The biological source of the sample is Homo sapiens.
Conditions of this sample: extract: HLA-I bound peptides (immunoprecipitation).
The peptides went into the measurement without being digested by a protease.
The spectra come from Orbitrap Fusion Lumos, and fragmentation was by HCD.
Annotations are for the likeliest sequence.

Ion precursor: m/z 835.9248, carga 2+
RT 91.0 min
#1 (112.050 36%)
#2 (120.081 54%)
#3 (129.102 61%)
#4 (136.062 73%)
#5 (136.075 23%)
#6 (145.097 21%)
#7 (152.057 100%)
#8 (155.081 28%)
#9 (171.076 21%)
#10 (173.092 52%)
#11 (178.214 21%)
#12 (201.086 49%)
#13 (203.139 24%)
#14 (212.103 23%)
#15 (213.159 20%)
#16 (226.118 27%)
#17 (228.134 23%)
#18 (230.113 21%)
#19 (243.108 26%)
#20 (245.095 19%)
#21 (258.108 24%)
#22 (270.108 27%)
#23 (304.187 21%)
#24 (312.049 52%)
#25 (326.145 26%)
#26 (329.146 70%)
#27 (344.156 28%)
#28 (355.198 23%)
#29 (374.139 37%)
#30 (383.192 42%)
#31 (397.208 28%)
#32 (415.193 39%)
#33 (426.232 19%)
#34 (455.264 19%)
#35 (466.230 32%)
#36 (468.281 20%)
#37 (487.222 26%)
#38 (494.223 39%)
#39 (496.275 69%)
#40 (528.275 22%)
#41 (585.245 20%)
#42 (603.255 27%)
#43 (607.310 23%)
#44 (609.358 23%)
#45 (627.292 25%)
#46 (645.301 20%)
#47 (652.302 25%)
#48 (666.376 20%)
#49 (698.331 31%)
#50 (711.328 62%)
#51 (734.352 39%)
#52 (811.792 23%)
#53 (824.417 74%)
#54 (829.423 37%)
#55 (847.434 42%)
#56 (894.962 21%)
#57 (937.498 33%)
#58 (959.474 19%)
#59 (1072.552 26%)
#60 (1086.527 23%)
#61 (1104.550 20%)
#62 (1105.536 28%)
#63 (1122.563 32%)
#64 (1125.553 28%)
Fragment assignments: y2 at 203.139, y3 at 304.187, y8 at 734.352, y9 at 847.434, b2 at 201.086, b3 at 329.146, b7 at 711.328, b8 at 824.417, b9 at 937.498, b11 at 1125.553, y6-H2O at 528.275, y9-H2O at 829.423, a2 at 173.092, int. GGQ at 243.108, int. PDG at 270.108, int. GGQT at 344.156, int. PDGL at 383.192, int. PDGLI at 496.275, int. PDGLIL at 609.358
ID: AEQPDGLILGMGGQTAL 0.99
PTMs: none
Theoretical neutral mass: 1669.8345 Da
Bonds covered: 8 of 16
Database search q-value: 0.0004
Protein match: Carbamoyl-phosphate synthase [ammonia], mitochondrial (CPS1, P31327)
Measured neutral mass: 1669.835 Da
Stretches of unproven order: A1-E2, P4-L7, G10-M11, G12-Q14, A16-L17